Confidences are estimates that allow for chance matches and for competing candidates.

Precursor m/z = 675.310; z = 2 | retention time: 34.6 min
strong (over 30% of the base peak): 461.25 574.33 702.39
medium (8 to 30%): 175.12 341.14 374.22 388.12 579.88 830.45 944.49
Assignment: EEM[Oxidation]NQQLSQAR
ID confidence: near certain
Next best: none found
Elemental formula: C52H88N18O22S
Theoretical neutral mass: 1348.6041 Da
Bond coverage: 7 of 10
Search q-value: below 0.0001
Species: Ruegeria pomeroyi
Observed mass: 1348.605 Da
Order not fixed by the main ion series: E1-M3, Q9-A10
Peaks accounted for:
mz,ion
175.12,y(1)
374.22,y(3)
388.12,b(3)-H2O
461.25,y(4)
574.33,y(5)
702.39,y(6)
830.45,y(7)
944.49,y(8)

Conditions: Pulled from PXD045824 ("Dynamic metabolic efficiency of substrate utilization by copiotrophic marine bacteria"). Species listed for the study: Alteromonas macleodii and Ruegeria pomeroyi DSS-3. Conditions of this sample: strain: DSS-3; material: cells; medium: acetate. Digestion of the proteins employed trypsin. Mass spectrometer used: Orbitrap Fusion.